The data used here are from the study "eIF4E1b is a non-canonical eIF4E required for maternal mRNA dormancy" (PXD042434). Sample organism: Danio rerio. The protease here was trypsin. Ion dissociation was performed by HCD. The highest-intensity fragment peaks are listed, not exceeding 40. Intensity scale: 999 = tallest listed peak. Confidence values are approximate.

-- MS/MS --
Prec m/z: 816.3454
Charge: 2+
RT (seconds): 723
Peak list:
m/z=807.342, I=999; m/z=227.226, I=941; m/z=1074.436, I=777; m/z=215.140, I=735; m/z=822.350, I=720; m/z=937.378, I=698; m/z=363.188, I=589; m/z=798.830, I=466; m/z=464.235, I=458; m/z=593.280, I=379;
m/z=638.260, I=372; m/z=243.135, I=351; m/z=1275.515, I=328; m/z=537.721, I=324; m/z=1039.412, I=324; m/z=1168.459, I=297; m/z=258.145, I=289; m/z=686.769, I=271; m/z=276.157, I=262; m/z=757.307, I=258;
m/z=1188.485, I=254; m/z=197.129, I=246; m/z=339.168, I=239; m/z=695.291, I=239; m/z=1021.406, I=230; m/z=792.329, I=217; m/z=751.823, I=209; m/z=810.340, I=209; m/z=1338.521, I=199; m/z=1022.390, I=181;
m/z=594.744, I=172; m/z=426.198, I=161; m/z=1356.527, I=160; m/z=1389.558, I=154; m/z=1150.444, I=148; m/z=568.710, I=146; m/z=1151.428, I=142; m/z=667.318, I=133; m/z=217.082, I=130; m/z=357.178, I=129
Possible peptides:
#1 ELNSNHDGGDETSEK | confident
PTMs: none
Chemical formula: C63H98N20O31
Backbone bonds with an ion: 11 of 14
Protein match: SET nuclear proto-oncogene a (seta, Q7ZUY0)
Organism: Danio rerio
Observed mass: 1630.676 Da
Order taken from the database: G8-D10, E14-K15
Peak identities: 276.157 y2+ +EK; 363.188 y3+ +S; 464.235 y4+ +T; 593.280 y5+ +E; 822.350 y8+ +GGD; 937.378 y9+ +D; 1074.436 y10+ +H; 537.721 y10++; 1188.485 y11+ +N; 594.744 y11++; 1275.515 y12+ +S; 638.260 y12++; 1389.558 y13+ +N; 751.823 y14++ +L; 243.135 b2+ +EL; 357.178 b3+ +N; 810.340 b7+; 1039.412 b10+ +GGD; 1168.459 b11+ +E; 1356.527 b13+ +TS; 258.145 y2-H2O+; 686.769 y13-NH3++; 339.168 b3-H2O+; 426.198 b4-H2O+; 792.329 b7-H2O+; 1021.406 b10-H2O+; 1022.390 b10-NH3+; 1150.444 b11-H2O+; 1151.428 b11-NH3+; 1338.521 b13-H2O+; 215.140 a2+; 807.342 precursor-H2O++; 217.082 internal-SE